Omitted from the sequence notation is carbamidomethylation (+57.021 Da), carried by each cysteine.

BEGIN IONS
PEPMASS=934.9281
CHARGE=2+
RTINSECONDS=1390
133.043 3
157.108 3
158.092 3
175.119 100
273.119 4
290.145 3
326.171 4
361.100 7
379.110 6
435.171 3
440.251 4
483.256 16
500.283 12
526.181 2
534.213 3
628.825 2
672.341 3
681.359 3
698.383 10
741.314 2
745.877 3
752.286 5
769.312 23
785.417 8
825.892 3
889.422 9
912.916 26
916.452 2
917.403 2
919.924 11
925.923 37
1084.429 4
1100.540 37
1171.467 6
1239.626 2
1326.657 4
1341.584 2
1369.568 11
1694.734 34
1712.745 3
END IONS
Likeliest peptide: MSCFSRPSMSPTPLDR
Probability: 99%
Could also be: -
Chemical formula: C77H125N23O25S3; Monoisotopic mass: 1867.8379 Da; Share of listed intensity explained: 86%; Cleavages seen: 11 of 15; Source protein: Serine/arginine repetitive matrix protein 2 (SRRM2, Q9UQ35); Residues: 2114-2129; Observed mass: 1867.842 Da
Assigned peaks: 175.119 [y1], 925.923 [parent-H2O(2+)], 1100.540 [y10], 1694.734 [b15], 769.312 [b6], 483.256 [y4-NH3], 500.283 [y4], 1369.568 [b12], 698.383 [y6], 785.417 [y7], 361.100 [b3-H2O], 1171.467 [b10], 379.110 [b3], 752.286 [b6-NH3], 273.119 [y2-NH3], 1084.429 [b9], 1326.657 [y12-NH3], 326.171 [int PLD], 133.043 [Imm-C(cam)], 158.092 [y1-NH3], 745.877 [y13(2+)], 290.145 [y2], 534.213 [b9-NH3(2+)], 825.892 [y14(2+)], 672.341 [y12(2+)], 157.108 [y1-H2O], 681.359 [y6-NH3], 628.825 [y11(2+)], 741.314 [a6], 1239.626 [y11-NH3], 526.181 [b4], 916.452 [y8]

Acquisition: Organism: Homo sapiens. Protein digestion was performed with trypsin. Fragmentation used: HCD.